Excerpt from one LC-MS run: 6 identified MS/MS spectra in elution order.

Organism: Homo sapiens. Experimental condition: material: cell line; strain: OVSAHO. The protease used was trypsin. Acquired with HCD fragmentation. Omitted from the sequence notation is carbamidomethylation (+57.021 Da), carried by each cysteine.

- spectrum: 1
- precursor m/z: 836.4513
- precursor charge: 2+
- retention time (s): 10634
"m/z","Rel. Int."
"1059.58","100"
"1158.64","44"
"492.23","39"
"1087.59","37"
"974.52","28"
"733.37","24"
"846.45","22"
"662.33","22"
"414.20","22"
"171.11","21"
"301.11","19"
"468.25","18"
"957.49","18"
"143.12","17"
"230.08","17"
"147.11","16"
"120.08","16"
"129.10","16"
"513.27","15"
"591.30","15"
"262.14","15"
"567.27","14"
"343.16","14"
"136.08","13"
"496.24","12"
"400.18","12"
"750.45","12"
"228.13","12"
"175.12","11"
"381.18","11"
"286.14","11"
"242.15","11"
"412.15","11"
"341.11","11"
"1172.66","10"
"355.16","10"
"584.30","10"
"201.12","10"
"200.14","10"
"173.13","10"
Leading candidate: VADNLAIQLAAVTEDK picked at isotope +1
Est. probability: 90%
Formula: C72H123N19O26 | Bond coverage: 13 of 15 | Protein's organism: Homo sapiens
Peak identities: y1-18 129.10, a2 143.12, y1 147.11, b2 171.11, int(VT-28) 173.13, int(NL-28) 200.14, int(VT) 201.12, int(NL) 228.13, int(DN) 230.08, int(IQ) 242.15, y2 262.14, b3 286.14, int(ADN) 301.11, int(DNL) 343.16, b4 400.18, int(ADNL) 414.20, y4 492.23, b5-17 496.24, b5 513.27, b6-17 567.27, b6 584.30, y5 591.30, y6 662.33, y7 733.37, y8 846.45, y9-17 957.49, y9 974.52, y10 1087.59, y11 1158.64

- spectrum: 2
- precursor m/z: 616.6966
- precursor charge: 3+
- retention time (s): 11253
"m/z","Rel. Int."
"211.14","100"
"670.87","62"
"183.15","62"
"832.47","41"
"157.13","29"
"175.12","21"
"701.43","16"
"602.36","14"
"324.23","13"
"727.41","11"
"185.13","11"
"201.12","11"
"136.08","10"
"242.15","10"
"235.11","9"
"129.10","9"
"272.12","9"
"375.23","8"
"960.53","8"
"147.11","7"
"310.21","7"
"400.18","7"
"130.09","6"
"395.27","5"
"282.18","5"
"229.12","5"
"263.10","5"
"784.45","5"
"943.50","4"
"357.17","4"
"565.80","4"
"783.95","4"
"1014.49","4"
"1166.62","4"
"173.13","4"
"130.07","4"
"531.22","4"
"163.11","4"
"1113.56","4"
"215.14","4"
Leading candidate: ALPLIPIVVEQTGRGER
Est. probability: 90%
Formula: C82H142N24O24 | Bond coverage: 6 of 16 | Protein's organism: Homo sapiens
Peak identities: a2 157.13, y1 175.12, b2 185.13, b3 282.18, int(PIV) 310.21, int(LPL) 324.23, int(VEQ) 357.17, b4 395.27, y10^2+ 565.80, y12^2+ 670.87, y13^2+ 727.41, y14^2+ 783.95, y15^2+ 832.47, y9-17 1014.49, y10-17 1113.56

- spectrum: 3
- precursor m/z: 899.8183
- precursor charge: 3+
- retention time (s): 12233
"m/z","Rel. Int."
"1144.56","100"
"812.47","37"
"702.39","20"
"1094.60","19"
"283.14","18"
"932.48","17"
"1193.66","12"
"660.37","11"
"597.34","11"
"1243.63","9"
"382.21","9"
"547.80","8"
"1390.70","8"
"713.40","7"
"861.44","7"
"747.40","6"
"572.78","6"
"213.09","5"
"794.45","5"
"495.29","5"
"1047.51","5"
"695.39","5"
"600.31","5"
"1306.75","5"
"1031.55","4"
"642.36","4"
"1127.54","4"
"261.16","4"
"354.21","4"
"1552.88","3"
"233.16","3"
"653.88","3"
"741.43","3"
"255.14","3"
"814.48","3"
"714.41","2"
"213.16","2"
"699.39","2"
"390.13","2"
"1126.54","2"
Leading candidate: LFTHTIVPGQVLFVPDANSPSSTLR picked at isotope +1
Est. probability: 90%
Formula: C123H194N32O36 | Bond coverage: 14 of 24 | Protein's organism: Homo sapiens
Peak identities: int(PD) 213.09, int(IV) 213.16, a2 233.16, b2 261.16, int(PGQ) 283.14, int(VPGQ) 382.21, int(PGQVL) 495.29, b10^2+ 547.80, y11^2+ 572.78, b11^2+ 597.34, b5 600.31, y6-18 642.36, b12^2+ 653.88, y6 660.37, b6-18 695.39, b6 713.40, y7 747.40, b7-18 794.45, b7 812.47, y8 861.44, y9 932.48, y10 1047.51, b10 1094.60, y11-18 1126.54, y11-17 1127.54, y11 1144.56, b11 1193.66, y12 1243.63, b12 1306.75, y13 1390.70, b14 1552.88

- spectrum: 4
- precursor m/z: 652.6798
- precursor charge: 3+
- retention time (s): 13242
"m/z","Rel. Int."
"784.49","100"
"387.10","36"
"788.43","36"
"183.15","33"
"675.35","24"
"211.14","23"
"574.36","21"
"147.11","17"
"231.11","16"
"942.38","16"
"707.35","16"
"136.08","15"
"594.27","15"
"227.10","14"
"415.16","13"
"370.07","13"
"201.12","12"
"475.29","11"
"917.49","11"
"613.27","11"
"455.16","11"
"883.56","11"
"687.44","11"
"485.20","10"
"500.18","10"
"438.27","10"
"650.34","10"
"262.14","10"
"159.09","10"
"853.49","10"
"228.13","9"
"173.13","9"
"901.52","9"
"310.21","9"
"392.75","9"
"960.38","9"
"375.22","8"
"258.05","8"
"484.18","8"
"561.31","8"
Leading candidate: WASNPGMESLVPLVQSLK
Est. probability: 90%
Formula: C88H142N22O26S | Bond coverage: 8 of 17 | Protein's organism: Homo sapiens
Peak identities: y1 147.11, imm(W) 159.09, int(LVP) 310.21, y7^2+ 392.75, int(PLVQ) 438.27, y4 475.29, y5 574.36, b6 613.27, y6 687.44, y7 784.49, y8 883.56, b9-18 942.38, b9 960.38

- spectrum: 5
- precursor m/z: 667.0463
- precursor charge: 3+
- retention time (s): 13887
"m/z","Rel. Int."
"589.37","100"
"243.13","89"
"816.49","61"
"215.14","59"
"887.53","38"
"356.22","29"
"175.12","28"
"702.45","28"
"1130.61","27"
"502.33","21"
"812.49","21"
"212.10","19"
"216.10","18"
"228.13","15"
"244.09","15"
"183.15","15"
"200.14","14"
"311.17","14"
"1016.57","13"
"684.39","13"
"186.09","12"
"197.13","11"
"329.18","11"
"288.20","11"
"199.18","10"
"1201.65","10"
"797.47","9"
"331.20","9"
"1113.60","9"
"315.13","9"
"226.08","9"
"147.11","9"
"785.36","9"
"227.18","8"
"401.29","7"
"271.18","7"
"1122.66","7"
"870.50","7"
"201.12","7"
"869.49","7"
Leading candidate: LEILTNLANEANISTLLR picked at isotope +1
Est. probability: 90%
Formula: C87H152N24O29 | Bond coverage: 14 of 17 | Protein's organism: Homo sapiens
Peak identities: y1 175.12, int(AN) 186.09, int(IL-28) 199.18, int(NL-28) 200.14, int(IS) 201.12, a2 215.14, int(TN) 216.10, int(NE-18) 226.08, int(IL) 227.18, int(NL) 228.13, b2 243.13, int(NE) 244.09, y2-17 271.18, y2 288.20, int(ANE) 315.13, int(LTN) 329.18, b3 356.22, y3 401.29, y4 502.33, y5 589.37, b6 684.39, y6 702.45, b7 797.47, y7 816.49, y16-18^2+ 869.49, y8-17 870.50, y8 887.53, y9 1016.57, y10 1130.61, y11 1201.65

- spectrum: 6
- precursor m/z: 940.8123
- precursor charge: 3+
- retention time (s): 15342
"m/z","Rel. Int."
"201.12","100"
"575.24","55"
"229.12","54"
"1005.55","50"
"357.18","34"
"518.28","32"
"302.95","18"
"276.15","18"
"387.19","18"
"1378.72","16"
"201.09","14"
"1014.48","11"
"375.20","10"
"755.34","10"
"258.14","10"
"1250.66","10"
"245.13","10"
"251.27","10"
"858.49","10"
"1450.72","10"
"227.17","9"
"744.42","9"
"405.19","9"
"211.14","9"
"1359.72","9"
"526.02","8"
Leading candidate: DIQPFSQDPTQLAEMIFNLLLEEK picked at isotope +1
Est. probability: 90%
Formula: C127H199N29O41S | Bond coverage: 8 of 23 | Protein's organism: Homo sapiens
Peak identities: a2 201.12, int(LL) 227.17, b2 229.12, int(PF) 245.13, y2-18 258.14, y2 276.15, b3 357.18, int(IFN) 375.20, y3-18 387.19, y3 405.19, y4 518.28, int(PFSQD) 575.24, y7 858.49, y8 1005.55, y11 1378.72